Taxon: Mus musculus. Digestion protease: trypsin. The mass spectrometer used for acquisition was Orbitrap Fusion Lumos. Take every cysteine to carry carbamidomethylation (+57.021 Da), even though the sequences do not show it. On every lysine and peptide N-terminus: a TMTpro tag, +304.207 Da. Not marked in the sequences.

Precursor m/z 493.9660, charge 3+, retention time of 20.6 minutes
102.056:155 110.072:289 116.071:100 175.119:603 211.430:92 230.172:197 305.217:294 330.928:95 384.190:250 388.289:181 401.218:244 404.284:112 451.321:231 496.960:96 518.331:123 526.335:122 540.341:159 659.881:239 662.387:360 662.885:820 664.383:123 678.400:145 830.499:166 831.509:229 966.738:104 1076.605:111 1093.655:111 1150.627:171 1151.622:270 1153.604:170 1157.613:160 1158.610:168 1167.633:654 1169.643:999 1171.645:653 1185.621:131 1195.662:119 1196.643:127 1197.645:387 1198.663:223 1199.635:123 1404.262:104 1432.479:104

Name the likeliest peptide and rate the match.
VNEKPER (confidence 90%)

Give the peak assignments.
m/z 175.119: y1
m/z 401.218: y3
m/z 1076.605: y6
m/z 404.284: b1
m/z 518.331: b2
m/z 540.341: b4++
m/z 384.190: y3-NH3
m/z 102.056: immonium E
m/z 305.217: intact tag